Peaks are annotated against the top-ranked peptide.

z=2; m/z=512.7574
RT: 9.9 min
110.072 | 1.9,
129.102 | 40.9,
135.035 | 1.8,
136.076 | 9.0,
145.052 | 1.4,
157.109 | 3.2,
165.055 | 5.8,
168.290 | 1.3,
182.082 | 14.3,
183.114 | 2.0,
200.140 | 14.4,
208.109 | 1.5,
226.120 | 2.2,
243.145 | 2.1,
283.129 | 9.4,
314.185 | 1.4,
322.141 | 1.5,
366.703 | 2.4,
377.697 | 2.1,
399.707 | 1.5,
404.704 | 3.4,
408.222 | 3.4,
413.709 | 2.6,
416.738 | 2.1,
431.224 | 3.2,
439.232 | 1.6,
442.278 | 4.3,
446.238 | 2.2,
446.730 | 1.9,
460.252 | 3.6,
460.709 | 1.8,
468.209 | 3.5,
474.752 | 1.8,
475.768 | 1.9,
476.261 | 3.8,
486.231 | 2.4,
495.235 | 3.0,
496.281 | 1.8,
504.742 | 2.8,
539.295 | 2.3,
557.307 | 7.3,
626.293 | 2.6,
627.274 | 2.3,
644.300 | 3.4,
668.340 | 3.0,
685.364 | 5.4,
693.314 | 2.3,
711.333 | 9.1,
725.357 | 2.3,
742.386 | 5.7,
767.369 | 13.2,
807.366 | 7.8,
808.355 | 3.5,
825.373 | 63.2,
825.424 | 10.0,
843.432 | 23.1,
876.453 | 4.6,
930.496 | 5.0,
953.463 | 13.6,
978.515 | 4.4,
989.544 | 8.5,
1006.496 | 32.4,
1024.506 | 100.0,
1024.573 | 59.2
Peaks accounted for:
mz,ion
182.082,y1 +Y
283.129,y2 +T
468.209,y4 +QG
711.333,y6 +KD
825.373,y7 +N
953.463,y8 +K
200.140,b2 +AK
314.185,b3 +N
442.278,b4 +K
557.307,b5 +D
685.364,b6 +Q
742.386,b7 +G
843.432,b8 +T
322.141,y3-H2O
807.366,y7-H2O
808.355,y7-NH3
183.114,b2-NH3
539.295,b5-H2O
668.340,b6-NH3
725.357,b7-NH3
825.424,b8-H2O
413.709,b8-NH3(2+)
1024.506,parent
486.231,int. NKDQ
136.076,Y immonium
Possible identities:
1) AKNKDQGTY: 99%
Modifications: none; Monoisotopic mass: 1023.4985 Da; Share of listed intensity explained: 57%; Backbone bonds with an ion: 8 of 8; Protein match: Myosin light polypeptide 6 (MYL6, P60660); Residues the ladder does not order: none

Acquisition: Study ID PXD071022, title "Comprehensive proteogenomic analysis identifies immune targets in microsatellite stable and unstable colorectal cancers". In terms of species, the sample is from Homo sapiens. The sample: material: primary tumor tissue (colon); clinical group: colorectal adenocarcinoma; extract: HLA class I peptides (W6/32 immunoprecipitation). These are peptides measured without any protease digest. The experiment used Orbitrap Ascend as its mass spectrometer.